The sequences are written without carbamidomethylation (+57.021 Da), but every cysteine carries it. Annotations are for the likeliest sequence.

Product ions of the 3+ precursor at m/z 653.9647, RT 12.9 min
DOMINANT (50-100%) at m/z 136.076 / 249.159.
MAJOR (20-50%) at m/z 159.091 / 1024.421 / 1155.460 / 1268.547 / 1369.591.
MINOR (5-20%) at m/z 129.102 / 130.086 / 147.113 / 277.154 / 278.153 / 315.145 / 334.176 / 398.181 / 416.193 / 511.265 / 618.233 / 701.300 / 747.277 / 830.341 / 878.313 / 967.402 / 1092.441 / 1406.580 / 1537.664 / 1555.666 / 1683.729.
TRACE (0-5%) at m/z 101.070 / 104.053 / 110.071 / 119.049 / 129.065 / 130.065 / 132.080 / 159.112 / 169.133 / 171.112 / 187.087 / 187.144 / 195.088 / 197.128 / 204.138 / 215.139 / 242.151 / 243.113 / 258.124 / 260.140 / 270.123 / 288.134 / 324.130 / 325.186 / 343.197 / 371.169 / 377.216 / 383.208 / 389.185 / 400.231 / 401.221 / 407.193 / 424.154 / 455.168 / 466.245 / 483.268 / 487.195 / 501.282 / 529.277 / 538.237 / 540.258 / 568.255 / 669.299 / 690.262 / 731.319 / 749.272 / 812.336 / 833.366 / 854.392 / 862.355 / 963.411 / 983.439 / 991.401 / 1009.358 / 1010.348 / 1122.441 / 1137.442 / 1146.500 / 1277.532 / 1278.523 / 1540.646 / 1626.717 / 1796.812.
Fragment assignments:
  101.070 int. GA-CO
  104.053 Imm-M
  110.071 Imm-H
  129.065 int. GA
  129.102 y1-H2O+
  130.086 y1-NH3+
  136.076 Imm-Y
  147.113 y1+
  159.091 Imm-W
  171.112 int. LG
  187.144 int. TL-CO
  195.088 int. GH
  197.128 int. TL-H2O
  215.139 int. TL
  242.151 int. LGA
  249.159 a2+
  258.124 int. AW
  260.140 y2-H2O+
  270.123 int. WT-H2O
  277.154 b2+
  278.153 y2+
  288.134 int. WT
  315.145 int. GAW
  324.130 int. GHE
  334.176 b3+
  383.208 int. WTL-H2O
  389.185 y3-H2O+
  401.221 int. WTL
  407.193 y3+
  416.193 int. GAWT
  424.154 int. EYM
  455.168 int. MGHE
  487.195 int. GHEY
  538.237 y4+
  701.300 y5+
  812.336 y6-H2O+
  830.341 y6+
  833.366 y14-H2O++
  967.402 y7+
  1024.421 y8+
  1137.442 y9-H2O+
  1155.460 y9+
  1268.547 y10+
  1369.591 y11+
  1537.664 y12-H2O+
  1555.666 y12+
  1626.717 y13+
  1683.729 y14+
  1796.812 y15+
First choice: YLGAWTLMGHEYMEMK (confidence 99%)
Chemical formula: C89H130N20O24S3; Measured neutral mass: 1958.872 Da

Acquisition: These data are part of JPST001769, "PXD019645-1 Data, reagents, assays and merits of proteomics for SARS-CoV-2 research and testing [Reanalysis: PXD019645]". Enzyme used for proteolysis: trypsin. Mass spectrometer used: Orbitrap Fusion Lumos.